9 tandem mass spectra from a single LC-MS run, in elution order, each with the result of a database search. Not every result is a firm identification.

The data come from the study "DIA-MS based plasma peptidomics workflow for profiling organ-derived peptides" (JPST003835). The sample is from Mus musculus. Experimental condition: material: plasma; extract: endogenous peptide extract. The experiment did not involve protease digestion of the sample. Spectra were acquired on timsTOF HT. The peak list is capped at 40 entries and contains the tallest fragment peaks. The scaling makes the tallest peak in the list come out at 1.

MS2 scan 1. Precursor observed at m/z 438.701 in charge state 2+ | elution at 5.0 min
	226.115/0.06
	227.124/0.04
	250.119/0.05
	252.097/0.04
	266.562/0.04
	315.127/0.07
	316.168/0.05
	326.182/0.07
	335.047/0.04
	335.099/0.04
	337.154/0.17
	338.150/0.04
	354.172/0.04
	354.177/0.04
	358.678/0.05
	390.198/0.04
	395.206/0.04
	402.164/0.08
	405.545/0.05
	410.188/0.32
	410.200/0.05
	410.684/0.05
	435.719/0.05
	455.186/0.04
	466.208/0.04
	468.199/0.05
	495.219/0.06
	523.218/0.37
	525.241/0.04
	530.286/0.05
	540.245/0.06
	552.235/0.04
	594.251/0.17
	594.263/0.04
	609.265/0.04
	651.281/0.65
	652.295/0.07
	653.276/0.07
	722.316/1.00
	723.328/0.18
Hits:
1. GPAGAGESKC (prob. 98%)
Species: Mus musculus
Order taken from the database: G6-E7, K9-C10
Labelled peaks: [(250.119, "y2"), (337.154, "y3"), (523.218, "y5"), (594.251, "y6"), (651.281, "y7"), (722.316, "y8"), (410.188, "y9^2"), (226.115, "b3"), (354.177, "b5"), (540.245, "b7"), (609.265, "b8-H2O"), (326.182, "a5")]

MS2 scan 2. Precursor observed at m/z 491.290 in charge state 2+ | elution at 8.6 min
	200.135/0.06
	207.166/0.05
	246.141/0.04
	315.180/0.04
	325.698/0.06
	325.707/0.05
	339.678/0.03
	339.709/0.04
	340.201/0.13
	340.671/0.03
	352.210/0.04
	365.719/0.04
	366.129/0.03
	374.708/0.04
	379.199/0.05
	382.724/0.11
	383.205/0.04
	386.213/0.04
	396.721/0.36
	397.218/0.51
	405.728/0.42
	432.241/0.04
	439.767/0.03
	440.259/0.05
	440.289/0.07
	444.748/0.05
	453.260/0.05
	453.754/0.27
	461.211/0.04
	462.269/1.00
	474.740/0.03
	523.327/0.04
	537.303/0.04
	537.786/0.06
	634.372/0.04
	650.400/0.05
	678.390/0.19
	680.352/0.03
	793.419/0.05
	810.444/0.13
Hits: unassigned

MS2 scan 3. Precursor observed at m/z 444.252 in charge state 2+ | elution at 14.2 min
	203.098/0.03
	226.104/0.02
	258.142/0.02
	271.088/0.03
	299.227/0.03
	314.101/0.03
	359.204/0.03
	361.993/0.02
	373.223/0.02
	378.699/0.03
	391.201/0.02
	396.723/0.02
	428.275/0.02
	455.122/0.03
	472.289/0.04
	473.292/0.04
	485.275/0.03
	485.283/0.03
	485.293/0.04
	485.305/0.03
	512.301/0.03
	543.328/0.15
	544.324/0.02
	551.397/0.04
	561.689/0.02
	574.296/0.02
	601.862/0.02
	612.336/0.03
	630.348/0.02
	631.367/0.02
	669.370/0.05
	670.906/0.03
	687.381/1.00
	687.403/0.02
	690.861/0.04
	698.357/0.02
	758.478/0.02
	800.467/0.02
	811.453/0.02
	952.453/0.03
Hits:
1. SLGSALRPS (prob. 98%)
Species: Mus musculus
Order taken from the database: R7-S9
Labelled peaks: [(359.204, "y3"), (472.289, "y4"), (543.328, "y5"), (630.348, "y6"), (687.381, "y7"), (800.467, "y8"), (258.142, "b3"), (612.336, "y6-H2O"), (669.370, "y7-H2O")]

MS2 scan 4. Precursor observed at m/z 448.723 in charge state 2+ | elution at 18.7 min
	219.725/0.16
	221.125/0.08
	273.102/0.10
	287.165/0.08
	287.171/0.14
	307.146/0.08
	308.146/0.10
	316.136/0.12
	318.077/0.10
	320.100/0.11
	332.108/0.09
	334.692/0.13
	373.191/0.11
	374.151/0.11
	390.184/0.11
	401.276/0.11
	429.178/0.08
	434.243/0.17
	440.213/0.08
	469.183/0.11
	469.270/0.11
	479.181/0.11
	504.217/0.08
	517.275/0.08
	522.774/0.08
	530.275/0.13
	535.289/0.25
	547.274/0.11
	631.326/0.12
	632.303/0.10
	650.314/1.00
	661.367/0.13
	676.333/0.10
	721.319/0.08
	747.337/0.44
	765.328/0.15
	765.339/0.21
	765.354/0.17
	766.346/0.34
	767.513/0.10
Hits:
1. KGTFTDDL (prob. 85%)
Order taken from the database: K1-T3
Labelled peaks: [(287.171, "b3"), (434.243, "b4"), (535.289, "b5"), (650.314, "b6"), (765.339, "b7"), (517.275, "b5-H2O"), (632.303, "b6-H2O"), (747.337, "b7-H2O"), (440.213, "p-NH3^2"), (332.108, "internal TDD"), (479.181, "internal FTDD")]

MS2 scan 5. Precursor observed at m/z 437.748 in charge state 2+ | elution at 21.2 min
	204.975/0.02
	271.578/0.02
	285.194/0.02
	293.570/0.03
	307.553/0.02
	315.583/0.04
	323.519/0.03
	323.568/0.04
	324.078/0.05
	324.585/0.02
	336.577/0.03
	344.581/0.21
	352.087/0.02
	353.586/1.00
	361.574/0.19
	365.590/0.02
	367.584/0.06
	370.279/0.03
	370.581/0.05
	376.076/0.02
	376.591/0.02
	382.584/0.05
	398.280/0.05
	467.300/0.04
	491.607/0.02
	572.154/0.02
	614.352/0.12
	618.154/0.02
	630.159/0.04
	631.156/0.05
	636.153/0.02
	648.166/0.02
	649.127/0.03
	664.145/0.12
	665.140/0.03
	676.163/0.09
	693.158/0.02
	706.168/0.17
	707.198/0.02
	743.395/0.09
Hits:
1. KGVLSEEL (prob. 55%)
Labelled peaks: [(285.194, "b3"), (398.280, "b4"), (614.352, "b6"), (743.395, "b7"), (467.300, "b5-H2O"), (370.279, "a4")]

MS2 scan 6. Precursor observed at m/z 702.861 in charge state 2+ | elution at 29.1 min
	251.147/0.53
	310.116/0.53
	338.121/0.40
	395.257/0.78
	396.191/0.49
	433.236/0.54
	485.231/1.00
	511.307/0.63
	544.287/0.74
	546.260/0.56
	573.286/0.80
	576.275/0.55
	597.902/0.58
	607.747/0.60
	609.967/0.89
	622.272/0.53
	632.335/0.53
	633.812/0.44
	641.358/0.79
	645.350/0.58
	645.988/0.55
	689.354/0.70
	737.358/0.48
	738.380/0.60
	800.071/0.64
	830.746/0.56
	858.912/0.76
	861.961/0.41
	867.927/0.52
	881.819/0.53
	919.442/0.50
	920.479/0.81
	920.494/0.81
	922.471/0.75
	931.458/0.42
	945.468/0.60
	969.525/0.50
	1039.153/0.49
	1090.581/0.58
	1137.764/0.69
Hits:
1. DAGAGIALNDNFVK (prob. 30%)
Labelled peaks: [(920.479, "y8"), (1090.581, "y10"), (645.350, "y13^2"), (485.231, "b6")]

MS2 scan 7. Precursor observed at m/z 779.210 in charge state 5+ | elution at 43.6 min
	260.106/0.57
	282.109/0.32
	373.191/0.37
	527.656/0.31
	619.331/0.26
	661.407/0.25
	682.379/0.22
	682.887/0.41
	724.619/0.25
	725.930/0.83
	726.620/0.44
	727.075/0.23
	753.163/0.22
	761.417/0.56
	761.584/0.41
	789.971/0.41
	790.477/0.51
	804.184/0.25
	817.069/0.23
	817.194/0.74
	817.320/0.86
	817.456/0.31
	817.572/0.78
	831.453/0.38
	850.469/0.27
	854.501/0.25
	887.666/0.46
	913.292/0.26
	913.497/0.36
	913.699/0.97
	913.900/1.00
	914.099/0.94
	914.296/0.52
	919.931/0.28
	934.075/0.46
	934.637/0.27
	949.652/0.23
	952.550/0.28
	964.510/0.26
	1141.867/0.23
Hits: unknown

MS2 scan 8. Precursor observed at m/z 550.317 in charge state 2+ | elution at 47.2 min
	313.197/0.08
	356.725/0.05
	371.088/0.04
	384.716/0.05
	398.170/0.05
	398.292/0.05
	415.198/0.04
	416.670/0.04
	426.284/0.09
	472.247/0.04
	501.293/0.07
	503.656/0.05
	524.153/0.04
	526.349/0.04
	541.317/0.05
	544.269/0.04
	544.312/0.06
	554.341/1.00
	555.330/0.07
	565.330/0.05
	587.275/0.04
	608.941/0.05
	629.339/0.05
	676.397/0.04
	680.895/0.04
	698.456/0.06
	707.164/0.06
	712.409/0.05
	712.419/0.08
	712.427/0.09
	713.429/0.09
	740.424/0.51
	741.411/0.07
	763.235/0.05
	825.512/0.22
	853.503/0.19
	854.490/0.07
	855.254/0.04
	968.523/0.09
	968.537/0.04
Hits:
1. RGVLQWLDL (prob. 95%)
Species: Mus musculus
Order taken from the database: R1-V3
Labelled peaks: [(313.197, "b3"), (426.284, "b4"), (554.341, "b5"), (740.424, "b6"), (853.503, "b7"), (968.537, "b8"), (526.349, "a5"), (712.427, "a6"), (825.512, "a7"), (541.317, "p-H2O^2"), (415.198, "internal WLD")]

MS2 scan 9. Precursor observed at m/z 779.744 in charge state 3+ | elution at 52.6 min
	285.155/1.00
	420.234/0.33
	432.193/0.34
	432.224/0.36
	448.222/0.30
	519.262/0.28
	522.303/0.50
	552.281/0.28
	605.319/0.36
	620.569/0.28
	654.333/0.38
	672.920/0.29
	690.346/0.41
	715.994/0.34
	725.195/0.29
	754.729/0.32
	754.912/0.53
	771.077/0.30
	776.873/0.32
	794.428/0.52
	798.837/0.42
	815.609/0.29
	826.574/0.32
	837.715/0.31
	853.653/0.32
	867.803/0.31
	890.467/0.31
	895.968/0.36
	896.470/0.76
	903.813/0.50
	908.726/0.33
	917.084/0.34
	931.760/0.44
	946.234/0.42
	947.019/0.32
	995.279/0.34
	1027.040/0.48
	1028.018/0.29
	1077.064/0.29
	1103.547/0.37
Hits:
1. ANVYVGFQVQLDLTGIFMHGK (prob. 60%)
Labelled peaks: [(890.467, "y8"), (895.968, "y16^2"), (1027.040, "y18^2"), (285.155, "b3"), (448.222, "b4"), (896.470, "y16^2 isotope")]